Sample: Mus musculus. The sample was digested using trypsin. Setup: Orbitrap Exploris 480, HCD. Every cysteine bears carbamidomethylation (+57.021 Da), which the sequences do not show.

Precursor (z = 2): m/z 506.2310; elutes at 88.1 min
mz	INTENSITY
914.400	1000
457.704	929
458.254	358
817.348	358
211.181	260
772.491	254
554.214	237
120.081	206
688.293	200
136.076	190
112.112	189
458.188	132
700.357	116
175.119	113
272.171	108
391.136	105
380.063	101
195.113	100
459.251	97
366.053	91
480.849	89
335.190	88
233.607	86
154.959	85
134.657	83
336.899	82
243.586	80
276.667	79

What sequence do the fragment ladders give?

Neutral mass 1010.447 Da (precursor m/z 506.2310, 2+).

y ladder as read from the C-terminus, with water plus a proton (19.018) as the base:
y1 175.119: +156.101 = R
y2 272.171: +97.052 = P
y3 458.254: +186.083 = W
y ion 817.348: +359.094 = a gap (residues unknown)
y ion 914.400: +97.052 = P
Mass difference, last y ion to MH+: 97.05 = P

The b series goes from the N-terminus, and its starting value is a proton (1.007):
b2 195.113: +194.106 = perhaps P + P
b ion 554.214: +359.101 = a gap (residues unknown)
Difference between MH+ less water and the last b ion: 439.23 = a gap (residues unknown)

Result: PP(359.101 Da)WPR, incomplete where a mass is shown.

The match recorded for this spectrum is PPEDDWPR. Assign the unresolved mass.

EDD weighs 359.096, for the gap of 359.101.
Calculated mass 1010.446 Da; observed 1010.447 Da.

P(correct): 0.99
Peak annotations:
175.119,y1
195.113,b2
272.171,y2
457.704,y7++
458.254,y3
554.214,b5
817.348,y6
914.400,y7